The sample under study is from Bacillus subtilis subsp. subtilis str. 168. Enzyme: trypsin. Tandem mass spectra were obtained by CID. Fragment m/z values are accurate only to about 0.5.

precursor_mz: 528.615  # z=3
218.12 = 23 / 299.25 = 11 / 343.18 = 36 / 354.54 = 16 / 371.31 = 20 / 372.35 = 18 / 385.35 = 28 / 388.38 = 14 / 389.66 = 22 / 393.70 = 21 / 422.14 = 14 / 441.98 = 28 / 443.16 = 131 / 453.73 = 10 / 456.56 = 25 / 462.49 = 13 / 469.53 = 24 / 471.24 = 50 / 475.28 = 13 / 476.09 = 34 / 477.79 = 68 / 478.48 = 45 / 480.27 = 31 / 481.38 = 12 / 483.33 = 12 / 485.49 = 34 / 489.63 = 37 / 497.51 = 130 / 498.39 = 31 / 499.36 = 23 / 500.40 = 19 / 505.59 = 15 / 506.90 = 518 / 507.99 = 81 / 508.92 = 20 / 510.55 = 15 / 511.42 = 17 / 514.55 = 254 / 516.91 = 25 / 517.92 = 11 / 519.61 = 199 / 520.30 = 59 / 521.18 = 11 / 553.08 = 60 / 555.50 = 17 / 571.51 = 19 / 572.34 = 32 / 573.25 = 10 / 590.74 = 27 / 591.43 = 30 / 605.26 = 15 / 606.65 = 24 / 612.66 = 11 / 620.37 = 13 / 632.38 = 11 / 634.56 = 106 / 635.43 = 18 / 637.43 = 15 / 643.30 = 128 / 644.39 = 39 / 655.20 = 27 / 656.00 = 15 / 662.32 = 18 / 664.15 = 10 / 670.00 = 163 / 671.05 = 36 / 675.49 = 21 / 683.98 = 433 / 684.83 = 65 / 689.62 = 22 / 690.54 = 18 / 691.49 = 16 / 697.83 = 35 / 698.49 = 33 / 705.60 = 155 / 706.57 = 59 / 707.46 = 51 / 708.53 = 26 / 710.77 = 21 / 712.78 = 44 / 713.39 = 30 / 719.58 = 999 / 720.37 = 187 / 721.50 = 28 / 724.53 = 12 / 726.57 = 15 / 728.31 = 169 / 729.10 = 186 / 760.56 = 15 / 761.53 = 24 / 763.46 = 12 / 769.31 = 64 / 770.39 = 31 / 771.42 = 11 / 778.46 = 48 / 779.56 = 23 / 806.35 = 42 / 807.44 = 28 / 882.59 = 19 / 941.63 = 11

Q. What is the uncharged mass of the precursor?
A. Neutral mass: 1582.823 Da; formula: (m/z − 1.00728) × 3.

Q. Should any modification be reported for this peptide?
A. Yes. The peptide carries the following: carbamylation on the N-terminus.

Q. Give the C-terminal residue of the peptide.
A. Lysine, symbol K.

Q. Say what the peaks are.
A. 218.12 y2 | 443.16 y12+++ | 471.24 y8++ | 480.27 y4 | 481.38 y4 M+1 | 506.90 y9++ | 572.34 b5 | 573.25 b5 M+1 | 634.56 b11++ | 643.30 b6 | 644.39 b6 M+1 | 683.98 b12++ | 719.58 b13++ | 778.46 y7 | 779.56 y7 M+1 | 806.35 b7 | 807.44 b7 M+1

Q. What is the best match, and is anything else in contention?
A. (carb)-VDRSAAYAARYVAK
How sure: high
Close rivals: none

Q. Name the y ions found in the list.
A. y2, y4, y7, y8, y9 and y12.

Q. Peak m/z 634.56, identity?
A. The ion b11++ accounts for m/z 634.56: the first 11 residues (VDRSAAYAARY), charge 2+.

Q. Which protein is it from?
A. S-adenosylmethionine synthase (metK, P54419), residues 285 to 298.

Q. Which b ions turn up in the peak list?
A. b5, b6, b7, b11, b12 and b13.